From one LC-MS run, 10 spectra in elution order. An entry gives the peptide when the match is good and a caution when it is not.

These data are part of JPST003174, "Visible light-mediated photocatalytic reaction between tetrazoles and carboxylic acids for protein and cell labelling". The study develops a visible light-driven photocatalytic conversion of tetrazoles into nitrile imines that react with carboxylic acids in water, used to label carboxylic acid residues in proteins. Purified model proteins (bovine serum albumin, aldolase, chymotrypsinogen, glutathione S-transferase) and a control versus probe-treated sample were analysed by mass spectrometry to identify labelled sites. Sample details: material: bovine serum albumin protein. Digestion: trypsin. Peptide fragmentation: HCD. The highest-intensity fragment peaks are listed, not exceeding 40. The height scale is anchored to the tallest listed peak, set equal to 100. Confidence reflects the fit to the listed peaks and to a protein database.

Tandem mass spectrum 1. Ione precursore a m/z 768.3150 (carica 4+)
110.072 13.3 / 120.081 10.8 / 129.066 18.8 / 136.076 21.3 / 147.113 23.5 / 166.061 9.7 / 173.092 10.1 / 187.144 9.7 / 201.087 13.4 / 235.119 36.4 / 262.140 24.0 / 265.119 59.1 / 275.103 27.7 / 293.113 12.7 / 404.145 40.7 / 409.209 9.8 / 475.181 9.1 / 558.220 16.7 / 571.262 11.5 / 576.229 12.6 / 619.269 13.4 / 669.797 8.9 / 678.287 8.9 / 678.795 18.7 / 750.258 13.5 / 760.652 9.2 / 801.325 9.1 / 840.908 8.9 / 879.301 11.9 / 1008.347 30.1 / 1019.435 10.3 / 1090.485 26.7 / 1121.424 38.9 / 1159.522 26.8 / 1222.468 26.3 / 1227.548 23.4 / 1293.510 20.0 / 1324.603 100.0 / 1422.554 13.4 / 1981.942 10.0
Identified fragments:
immonium H 110.072
immonium F 120.081
immonium Y 136.076
y1 147.113
AT internal 173.092
EA internal 201.087
y2 262.140
a2 265.119
b2-18 275.103
b2 293.113
b3-18 404.145
y3 409.209
b4-18 475.181
b5-18 576.229
y11-18^2 669.797
y11^2 678.795
y9 1090.485
b20-18^2 1222.468
y10 1227.548
Peptide matches:
1. EYEATLEEC[Carbamidomethyl]C[Carbamidomethyl]AKDDQ[Deamidated]HAC[Carbamidomethyl]YSTVFDK: 90%
Theoretical neutral mass: 3069.2314 Da | Intensity explained: 48% | Organism: Bos taurus

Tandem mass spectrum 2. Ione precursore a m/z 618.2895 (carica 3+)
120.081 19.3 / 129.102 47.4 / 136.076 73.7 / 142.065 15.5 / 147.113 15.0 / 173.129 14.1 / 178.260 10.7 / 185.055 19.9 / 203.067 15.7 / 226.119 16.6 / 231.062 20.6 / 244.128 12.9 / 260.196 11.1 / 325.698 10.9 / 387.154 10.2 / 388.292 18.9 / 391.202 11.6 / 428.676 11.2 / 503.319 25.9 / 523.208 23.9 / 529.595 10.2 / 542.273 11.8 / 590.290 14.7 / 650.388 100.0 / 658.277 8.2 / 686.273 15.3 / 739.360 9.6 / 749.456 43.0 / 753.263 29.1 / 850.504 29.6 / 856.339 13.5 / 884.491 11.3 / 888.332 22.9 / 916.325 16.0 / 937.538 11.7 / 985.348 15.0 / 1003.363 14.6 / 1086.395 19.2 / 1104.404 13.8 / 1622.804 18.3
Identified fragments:
immonium F 120.081
y1-18 129.102
immonium Y 136.076
y1 147.113
a2 203.067
b2 231.062
DK internal 244.128
y2 260.196
y5^2 325.698
y3 388.292
y4 503.319
PH[Carbamidomethyl]AC[Carbamidomethyl] internal 523.208
y5 650.388
PH[Carbamidomethyl]AC[Carbamidomethyl]Y internal 686.273
y6 749.456
b6 753.263
y7 850.504
a7 888.332
b7 916.325
y8 937.538
b8-18 985.348
b8 1003.363
b9-18 1086.395
b9 1104.404
y13 1622.804
Peptide matches:
1. DDPH[Carbamidomethyl]AC[Carbamidomethyl]YSTVFDKLK: 65%

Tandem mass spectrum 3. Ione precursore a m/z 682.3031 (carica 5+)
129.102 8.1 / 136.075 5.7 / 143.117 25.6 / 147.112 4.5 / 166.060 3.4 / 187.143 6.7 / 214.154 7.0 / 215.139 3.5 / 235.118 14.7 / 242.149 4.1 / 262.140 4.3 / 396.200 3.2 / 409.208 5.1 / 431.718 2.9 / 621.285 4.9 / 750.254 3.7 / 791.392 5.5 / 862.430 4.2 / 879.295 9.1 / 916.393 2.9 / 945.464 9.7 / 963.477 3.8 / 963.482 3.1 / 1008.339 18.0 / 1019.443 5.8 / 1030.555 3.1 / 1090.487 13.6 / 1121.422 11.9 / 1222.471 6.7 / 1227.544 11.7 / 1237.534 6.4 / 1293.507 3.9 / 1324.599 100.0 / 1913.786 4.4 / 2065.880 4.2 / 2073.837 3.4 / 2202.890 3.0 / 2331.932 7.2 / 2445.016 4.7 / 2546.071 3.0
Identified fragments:
y1-18 129.102
immonium Y 136.075
a1 143.117
y1 147.112
TL-28 internal 187.143
a2 214.154
TL internal 215.139
PH internal 235.118
b2 242.149
y2 262.140
b6^2 396.200
y3 409.208
b7^2 431.718
b6 791.392
b7 862.430
b8-18 945.464
b8 963.477
y8 1019.443
y9 1090.487
y10 1227.544
y11 1324.599
b17-18 2065.880
y17 2073.837
y18 2202.890
y19 2331.932
y20 2445.016
y21 2546.071
Peptide matches:
1. [Carbamidomethyl]-LAKEYEATLEEC[Carbamidomethyl]C[Carbamidomethyl]AKDDPHAC[Carbamidomethyl]YSTVFDK: 70%

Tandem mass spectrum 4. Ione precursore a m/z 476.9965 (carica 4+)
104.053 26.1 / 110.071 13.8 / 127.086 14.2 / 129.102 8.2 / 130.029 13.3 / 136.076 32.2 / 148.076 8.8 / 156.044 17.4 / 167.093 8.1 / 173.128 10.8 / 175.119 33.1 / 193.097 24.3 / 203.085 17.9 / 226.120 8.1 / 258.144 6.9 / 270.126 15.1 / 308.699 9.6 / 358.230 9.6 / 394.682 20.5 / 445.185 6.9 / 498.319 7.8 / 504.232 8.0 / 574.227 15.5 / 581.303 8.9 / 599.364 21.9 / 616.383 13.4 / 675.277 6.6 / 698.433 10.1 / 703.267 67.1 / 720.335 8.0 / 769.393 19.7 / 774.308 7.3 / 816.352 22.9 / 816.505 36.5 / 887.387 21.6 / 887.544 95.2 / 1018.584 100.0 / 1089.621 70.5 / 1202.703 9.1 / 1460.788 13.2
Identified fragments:
immonium M 104.053
immonium H 110.071
immonium Y 136.076
y1 175.119
a1 193.097
AM internal 203.085
y5^2 308.699
y6^2 358.230
b3 445.185
y4-17 498.319
b4 574.227
y5-17 599.364
y5 616.383
a5 675.277
y6-17 698.433
b5 703.267
b6 816.352
y7 816.505
b7 887.387
y8 887.544
y9 1018.584
y10 1089.621
y11 1202.703
y13 1460.788
Peptide matches:
1. [Carbamidomethyl]-YSHEEIAMATVTALRR: 65%
2. YSH[Carbamidomethyl]EEIAMATVTALRR: 5%
The peaks do not settle the modification site.

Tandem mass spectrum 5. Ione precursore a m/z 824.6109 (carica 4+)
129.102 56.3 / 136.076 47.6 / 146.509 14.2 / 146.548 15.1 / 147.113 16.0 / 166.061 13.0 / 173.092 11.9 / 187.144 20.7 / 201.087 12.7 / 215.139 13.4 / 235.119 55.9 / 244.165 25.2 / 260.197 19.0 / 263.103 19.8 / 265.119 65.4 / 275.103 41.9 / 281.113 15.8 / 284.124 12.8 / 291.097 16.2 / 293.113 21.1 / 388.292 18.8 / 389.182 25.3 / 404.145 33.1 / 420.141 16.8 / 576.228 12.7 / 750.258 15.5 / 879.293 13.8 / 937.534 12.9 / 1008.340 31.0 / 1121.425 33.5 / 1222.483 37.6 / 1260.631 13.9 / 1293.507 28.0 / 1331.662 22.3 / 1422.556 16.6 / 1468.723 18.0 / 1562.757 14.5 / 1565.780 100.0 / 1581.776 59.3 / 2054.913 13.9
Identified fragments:
y1-18 129.102
immonium Y 136.076
y1 147.113
y2 260.197
a2 265.119
b2-18 275.103
b2 293.113
y3 388.292
b3-18 404.145
b5-18 576.228
y8 937.534
y10 1260.631
y11 1331.662
y12 1468.723
y13 1581.776
Peptide matches:
1. EYEATLEEC[Carbamidomethyl]C[Carbamidomethyl]AKDDP[Oxidation]HAC[Carbamidomethyl]YSTVFDKLK: 25%
2. EYEATLEEC[Carbamidomethyl]C[Carbamidomethyl]AKDDPH[Oxidation]AC[Carbamidomethyl]YSTVFDKLK: 10%
The peaks do not settle the modification site.

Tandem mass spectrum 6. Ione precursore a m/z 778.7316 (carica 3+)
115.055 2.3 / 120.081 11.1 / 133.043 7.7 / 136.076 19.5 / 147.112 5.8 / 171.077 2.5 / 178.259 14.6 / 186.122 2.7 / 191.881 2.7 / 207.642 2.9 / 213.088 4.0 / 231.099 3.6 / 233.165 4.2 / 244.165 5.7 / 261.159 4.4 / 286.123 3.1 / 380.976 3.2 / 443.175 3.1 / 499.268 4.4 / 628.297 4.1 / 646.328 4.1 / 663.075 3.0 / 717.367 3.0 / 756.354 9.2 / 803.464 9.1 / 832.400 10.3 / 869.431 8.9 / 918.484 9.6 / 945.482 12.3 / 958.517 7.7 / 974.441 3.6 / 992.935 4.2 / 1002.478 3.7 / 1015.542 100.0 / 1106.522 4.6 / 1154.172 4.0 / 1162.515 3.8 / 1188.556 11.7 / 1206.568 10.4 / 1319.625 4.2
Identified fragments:
immonium F 120.081
immonium C(cam) 133.043
y1 147.112
PD internal 213.088
TE internal 231.099
a2 233.165
b2 261.159
PDTE internal 443.175
y8-18^2 499.268
b5 646.328
b6 717.367
PDTEK[Carbamidomethyl]Q internal 756.354
y6 803.464
b7 832.400
y7 918.484
b8 945.482
y8 1015.542
b10-18 1188.556
b10 1206.568
b11 1319.625
Peptide matches:
1. LFTFHADIC[Carbamidomethyl]TLPDTEK[Carbamidomethyl]QIK: 40%
2. LFTFHADIC[Carbamidomethyl]TLPDTE[Carbamidomethyl]KQIK: 30%
The peaks do not settle the modification site.

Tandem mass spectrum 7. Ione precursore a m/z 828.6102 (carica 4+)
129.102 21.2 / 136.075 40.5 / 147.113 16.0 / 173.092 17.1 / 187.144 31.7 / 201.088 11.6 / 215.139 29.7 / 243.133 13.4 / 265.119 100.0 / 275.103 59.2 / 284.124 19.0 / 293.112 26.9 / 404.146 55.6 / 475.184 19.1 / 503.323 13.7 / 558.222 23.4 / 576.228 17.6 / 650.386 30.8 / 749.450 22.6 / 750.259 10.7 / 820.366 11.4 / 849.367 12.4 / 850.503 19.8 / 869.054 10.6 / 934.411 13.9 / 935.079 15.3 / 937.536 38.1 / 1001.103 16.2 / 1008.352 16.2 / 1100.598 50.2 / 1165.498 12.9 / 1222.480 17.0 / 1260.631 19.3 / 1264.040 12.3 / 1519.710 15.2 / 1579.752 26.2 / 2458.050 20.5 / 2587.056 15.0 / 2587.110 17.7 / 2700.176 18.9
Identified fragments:
y1-18 129.102
immonium Y 136.075
y1 147.113
AT internal 173.092
TL-28 internal 187.144
EA internal 201.088
TL internal 215.139
LE internal 243.133
a2 265.119
b2-18 275.103
b2 293.112
b3-18 404.146
b4-18 475.184
y4 503.323
b5-18 576.228
y5 650.386
y6 749.450
y7 850.503
y8 937.536
y9 1100.598
y19-17^2 1165.498
y10 1260.631
y13-18 1579.752
y20-18 2458.050
y21-18 2587.110
y22-18 2700.176
Peptide matches:
1. EYEATLEEC[Carbamidomethyl]C[Carbamidomethyl]AKDDQ[Deamidated]HAC[Carbamidomethyl]YSTVFDKLK: 85%
2. EYEATLEEC[Carbamidomethyl]C[Carbamidomethyl]AKDDQHAC[Carbamidomethyl]YSTVFDKLK via the M+1 peak: 5%
Either deamidation, or the instrument picked a heavier isotope.
Theoretical neutral mass: 3310.4104 Da | Intensity explained: 78% | Organism: Bos taurus

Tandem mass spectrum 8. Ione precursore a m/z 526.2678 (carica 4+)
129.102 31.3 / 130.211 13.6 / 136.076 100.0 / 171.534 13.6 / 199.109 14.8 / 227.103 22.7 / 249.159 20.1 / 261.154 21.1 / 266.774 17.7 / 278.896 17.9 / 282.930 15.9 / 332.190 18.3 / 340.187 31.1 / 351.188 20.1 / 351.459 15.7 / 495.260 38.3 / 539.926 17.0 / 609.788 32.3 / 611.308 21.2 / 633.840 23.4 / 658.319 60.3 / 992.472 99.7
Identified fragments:
y1-18 129.102
immonium Y 136.076
PE-28 internal 199.109
PE internal 227.103
y2 261.154
y3 332.190
PEL internal 340.187
b2 351.188
y4 495.260
b9^2 609.788
b4 611.308
y5 658.319
b7 992.472
Peptide matches:
1. [Carbamidomethyl]-RHPYFYAPELLYYANK: 55%
2. RH[Carbamidomethyl]PYFYAPELLYYANK: 15%
The peaks do not settle the modification site.

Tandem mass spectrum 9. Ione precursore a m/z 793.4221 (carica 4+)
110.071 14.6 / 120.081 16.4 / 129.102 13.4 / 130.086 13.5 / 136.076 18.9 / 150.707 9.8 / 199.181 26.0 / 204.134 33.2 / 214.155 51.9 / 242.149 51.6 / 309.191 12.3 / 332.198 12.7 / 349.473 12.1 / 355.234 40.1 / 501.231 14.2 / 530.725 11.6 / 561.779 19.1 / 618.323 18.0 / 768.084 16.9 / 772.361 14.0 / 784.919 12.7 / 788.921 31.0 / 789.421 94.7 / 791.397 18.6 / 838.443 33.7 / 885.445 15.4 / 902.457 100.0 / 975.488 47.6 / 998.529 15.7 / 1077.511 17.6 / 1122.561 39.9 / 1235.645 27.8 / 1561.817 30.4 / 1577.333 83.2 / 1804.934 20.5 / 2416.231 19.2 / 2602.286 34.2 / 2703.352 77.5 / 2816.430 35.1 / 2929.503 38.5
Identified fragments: -
Peptide matches: not identified

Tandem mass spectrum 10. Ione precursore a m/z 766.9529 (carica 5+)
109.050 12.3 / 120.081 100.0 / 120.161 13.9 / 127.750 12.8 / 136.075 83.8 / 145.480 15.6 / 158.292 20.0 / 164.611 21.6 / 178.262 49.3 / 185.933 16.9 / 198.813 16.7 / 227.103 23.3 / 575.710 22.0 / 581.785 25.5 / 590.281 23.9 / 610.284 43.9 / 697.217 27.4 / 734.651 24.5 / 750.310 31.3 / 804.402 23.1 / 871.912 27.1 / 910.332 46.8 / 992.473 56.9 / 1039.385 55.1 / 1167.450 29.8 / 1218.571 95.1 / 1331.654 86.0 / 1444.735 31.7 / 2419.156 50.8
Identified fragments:
immonium F 120.081
immonium Y 136.075
PE internal 227.103
y9-17^2 575.710
y5 590.281
y6 750.310
b12^2 804.402
y7 910.332
b7 992.473
y8 1039.385
y9 1167.450
b9 1218.571
b10 1331.654
b11 1444.735
Peptide matches:
1. RH[Carbamidomethyl]PYFYAPELLYYANKYNGVFQEC[Carbamidomethyl]C[Carbamidomethyl]QAEDK: 20%
2. [Carbamidomethyl]-RHPYFYAPELLYYANKYNGVFQEC[Carbamidomethyl]C[Carbamidomethyl]QAEDK: 15%
The peaks do not settle the modification site.